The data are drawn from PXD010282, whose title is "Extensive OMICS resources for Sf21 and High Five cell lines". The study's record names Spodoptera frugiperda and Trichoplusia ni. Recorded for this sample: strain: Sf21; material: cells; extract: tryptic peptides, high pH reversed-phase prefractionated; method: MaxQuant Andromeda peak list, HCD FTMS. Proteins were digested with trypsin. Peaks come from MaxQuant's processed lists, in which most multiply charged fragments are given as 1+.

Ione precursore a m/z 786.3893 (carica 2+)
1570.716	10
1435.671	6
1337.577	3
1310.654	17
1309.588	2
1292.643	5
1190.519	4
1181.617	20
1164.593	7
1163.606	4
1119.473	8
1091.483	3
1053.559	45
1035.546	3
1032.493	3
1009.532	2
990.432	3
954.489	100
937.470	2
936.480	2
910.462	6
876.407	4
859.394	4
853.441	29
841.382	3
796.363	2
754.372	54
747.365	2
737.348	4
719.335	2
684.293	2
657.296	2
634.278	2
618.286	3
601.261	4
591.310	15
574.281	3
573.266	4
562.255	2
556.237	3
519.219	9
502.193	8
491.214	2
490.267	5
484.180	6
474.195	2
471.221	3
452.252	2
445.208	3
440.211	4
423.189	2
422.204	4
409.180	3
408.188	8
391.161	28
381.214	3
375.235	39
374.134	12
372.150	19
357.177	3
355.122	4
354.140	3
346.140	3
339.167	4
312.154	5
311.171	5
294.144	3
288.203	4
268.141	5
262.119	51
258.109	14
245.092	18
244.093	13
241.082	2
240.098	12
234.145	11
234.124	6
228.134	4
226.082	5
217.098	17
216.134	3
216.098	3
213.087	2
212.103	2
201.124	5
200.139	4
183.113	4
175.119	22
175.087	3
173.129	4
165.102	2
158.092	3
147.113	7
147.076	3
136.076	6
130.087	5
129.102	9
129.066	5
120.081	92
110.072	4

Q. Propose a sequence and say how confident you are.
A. FNEQVTVYTDSIR
Probability correct: 99%
Alternative assignments: none

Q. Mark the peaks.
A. 120.08 -> imm(F), 136.08 -> imm(Y), 158.09 -> y1-NH3, 173.13 -> int(VT-CO), 175.12 -> y1, 183.11 -> int(VT-H2O), 200.14 -> int(QV-CO), 201.12 -> int(VT), 216.10 -> int(NE-CO), 226.08 -> int(NE-H2O), 228.13 -> int(QV), 234.12 -> a2, 240.10 -> int(EQ-H2O), 244.09 -> int(NE), 245.09 -> b2-NH3, 258.11 -> int(EQ), 262.12 -> b2, 288.20 -> y2, 339.17 -> int(EQV-H2O), 354.14 -> int(NEQ-H2O), 357.18 -> int(EQV), 372.15 -> int(NEQ), 374.13 -> b3-NH3, 375.24 -> y3, 391.16 -> b3, 471.22 -> int(NEQV), 490.27 -> y4, 502.19 -> b4-NH3, 519.22 -> b4, 574.28 -> y5-NH3, 591.31 -> y5, 601.26 -> b5-NH3, 618.29 -> b5, 719.34 -> b6, 737.35 -> y6-NH3, 754.37 -> y6, 853.44 -> y7, 936.48 -> y8-H2O, 937.47 -> y8-NH3, 954.49 -> y8, 1035.55 -> y9-H2O, 1053.56 -> y9, 1163.61 -> y10-H2O, 1164.59 -> y10-NH3, 1181.62 -> y10, 1292.64 -> y11-H2O, 1310.65 -> y11

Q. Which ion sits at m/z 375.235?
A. The identity of the m/z 375.235 peak is y3: the last 3 residues (SIR), charge 1+.

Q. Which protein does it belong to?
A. Uncharacterized protein LOC126912247 (LOC126912247, A0A9R0E6N8, Spodoptera frugiperda), residues 18 to 30.